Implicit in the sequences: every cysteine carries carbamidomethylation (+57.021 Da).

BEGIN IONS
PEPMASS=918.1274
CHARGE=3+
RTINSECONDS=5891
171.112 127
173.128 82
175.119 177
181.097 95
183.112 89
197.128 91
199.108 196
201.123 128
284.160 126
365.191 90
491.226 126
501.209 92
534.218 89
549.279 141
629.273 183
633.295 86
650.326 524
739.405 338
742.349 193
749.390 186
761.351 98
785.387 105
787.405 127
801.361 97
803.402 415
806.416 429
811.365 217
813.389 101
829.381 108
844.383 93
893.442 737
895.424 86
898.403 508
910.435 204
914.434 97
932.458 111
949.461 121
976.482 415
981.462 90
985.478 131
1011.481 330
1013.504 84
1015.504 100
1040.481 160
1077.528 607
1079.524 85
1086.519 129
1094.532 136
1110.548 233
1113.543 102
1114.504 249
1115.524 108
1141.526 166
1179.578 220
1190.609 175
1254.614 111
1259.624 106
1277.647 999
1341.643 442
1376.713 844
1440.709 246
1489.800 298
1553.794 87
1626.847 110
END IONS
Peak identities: y(1) +R at 175.12 | y(4) +TCL at 549.28 | y(5) +T at 650.33 | y(6) +V at 749.39 | y(7) +G at 806.42 | y(8) +S at 893.44 | y(9) +M(ox) at 1040.48 | y(10) +T at 1141.53 | y(11) +L at 1254.61 | y(12) +S at 1341.64 | y(13) +V at 1440.71 | y(14) +L at 1553.79 | b(2) +LS at 201.12 | y(5)-NH3 at 633.30 | y(9)-CH4SO at 976.48 | y(10)-CH4SO at 1077.53 | y(11)-CH4SO at 1190.61 | y(12)-CH4SO at 1277.65 | y(13)-CH4SO at 1376.71 | y(14)-CH4SO at 1489.80 | y(15)-CH4SO at 1626.85 | b(2)-H2O at 183.11 | b(3)-H2O at 284.16 | a(2) at 173.13 | int. LNH at 365.19 | int. PTYGD at 534.22
First choice: LSTPTYGDLNHLVSLTM(ox)SGVTTCLR
Certainty: 99%
Modifications: oxidation on M17 | Chemical formula: C117H194N32O40S2 | Theoretical neutral mass: 2751.3572 Da | Mass error: +1.2 ppm | Cleavages seen: 13 of 24 | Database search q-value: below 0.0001 | Residues whose order the peaks leave open: L1-S2, T3-H11, T22-L24

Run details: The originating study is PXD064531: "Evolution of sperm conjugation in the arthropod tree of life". Experimental condition: organism: Cuerna striata; material: spermatostyles (pooled from several males); extract: SDS-PAGE gel slice, in-gel tryptic digest; fraction: gel slice 3. The protein sample was treated with trypsin for digestion. Tandem mass spectra were obtained on Orbitrap Fusion Lumos.